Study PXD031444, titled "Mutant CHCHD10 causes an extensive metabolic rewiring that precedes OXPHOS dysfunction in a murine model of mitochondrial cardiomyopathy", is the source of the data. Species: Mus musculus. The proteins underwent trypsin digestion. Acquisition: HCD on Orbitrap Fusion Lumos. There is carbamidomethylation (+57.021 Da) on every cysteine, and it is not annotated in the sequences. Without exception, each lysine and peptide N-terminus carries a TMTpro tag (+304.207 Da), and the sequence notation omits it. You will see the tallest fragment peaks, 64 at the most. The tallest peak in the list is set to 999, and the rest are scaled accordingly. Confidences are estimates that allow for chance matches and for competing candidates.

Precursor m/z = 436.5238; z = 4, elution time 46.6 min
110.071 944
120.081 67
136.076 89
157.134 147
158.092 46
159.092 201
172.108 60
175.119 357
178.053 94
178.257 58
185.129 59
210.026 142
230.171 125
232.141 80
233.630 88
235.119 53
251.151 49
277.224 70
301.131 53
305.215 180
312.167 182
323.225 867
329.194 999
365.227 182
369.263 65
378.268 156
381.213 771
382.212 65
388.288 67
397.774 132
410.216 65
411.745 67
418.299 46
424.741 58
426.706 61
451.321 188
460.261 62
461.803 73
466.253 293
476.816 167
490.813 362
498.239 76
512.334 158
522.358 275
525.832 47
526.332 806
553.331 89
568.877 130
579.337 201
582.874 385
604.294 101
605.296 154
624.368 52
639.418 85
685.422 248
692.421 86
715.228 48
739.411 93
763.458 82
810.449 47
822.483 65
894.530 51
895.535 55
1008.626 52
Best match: KGWALLHPGR, 99%
Calculated mass: 1742.0601 Da | Precursor mass error: +3.4 ppm | Intensity explained: 52% | Neutral mass: 1742.066 Da | Order not fixed by the main ion series: none
Fragment annotation:
* 175.119 = y1
* 232.141 = y2
* 329.194 = y3
* 466.253 = y4
* 233.630 = y4²⁺
* 579.337 = y5
* 692.421 = y6
* 763.458 = y7
* 369.263 = b1²⁺
* 397.774 = b2²⁺
* 490.813 = b3²⁺
* 526.332 = b4²⁺
* 582.874 = b5²⁺
* 639.418 = b6²⁺
* 158.092 = y1-NH3
* 312.167 = y3-NH3
* 157.134 = int(AL-CO)
* 185.129 = int(AL)
* 235.119 = int(HP)
* 251.151 = int(LH)
* 110.071 = imm. H
* 159.092 = imm. W
* 305.215 = whole tag